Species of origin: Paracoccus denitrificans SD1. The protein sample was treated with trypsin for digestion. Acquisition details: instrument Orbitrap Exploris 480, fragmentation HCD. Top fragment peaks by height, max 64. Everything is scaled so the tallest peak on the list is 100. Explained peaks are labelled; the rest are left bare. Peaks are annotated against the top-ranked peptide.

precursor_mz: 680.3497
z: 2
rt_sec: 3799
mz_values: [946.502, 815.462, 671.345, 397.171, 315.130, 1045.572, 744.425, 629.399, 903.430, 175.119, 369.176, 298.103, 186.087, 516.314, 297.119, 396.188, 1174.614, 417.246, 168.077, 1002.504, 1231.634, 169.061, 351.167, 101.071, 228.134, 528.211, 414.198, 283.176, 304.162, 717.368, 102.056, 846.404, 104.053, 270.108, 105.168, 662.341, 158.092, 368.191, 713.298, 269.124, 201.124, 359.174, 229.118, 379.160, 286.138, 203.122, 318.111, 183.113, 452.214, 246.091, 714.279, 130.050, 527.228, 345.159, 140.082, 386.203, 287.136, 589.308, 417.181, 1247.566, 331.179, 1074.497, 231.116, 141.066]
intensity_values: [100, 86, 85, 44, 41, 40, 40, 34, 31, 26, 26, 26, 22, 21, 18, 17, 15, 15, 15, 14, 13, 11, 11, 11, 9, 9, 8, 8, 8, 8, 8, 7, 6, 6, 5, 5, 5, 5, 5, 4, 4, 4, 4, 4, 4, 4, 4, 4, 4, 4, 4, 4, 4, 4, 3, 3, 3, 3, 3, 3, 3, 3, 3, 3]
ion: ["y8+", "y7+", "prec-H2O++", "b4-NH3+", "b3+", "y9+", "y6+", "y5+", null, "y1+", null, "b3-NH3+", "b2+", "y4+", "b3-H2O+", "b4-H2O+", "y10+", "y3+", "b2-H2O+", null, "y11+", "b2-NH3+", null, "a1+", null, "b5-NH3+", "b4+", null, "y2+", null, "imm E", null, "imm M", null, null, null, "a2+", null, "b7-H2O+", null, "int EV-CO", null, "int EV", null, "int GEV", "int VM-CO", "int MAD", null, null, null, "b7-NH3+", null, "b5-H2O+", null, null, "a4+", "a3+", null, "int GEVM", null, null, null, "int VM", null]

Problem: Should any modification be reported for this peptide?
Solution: Modifications to report: none.

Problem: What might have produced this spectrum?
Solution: QGEVMADIVLER
Posterior probability: 99%
Other possibilities: none

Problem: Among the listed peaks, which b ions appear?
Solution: b2, b3 and b4.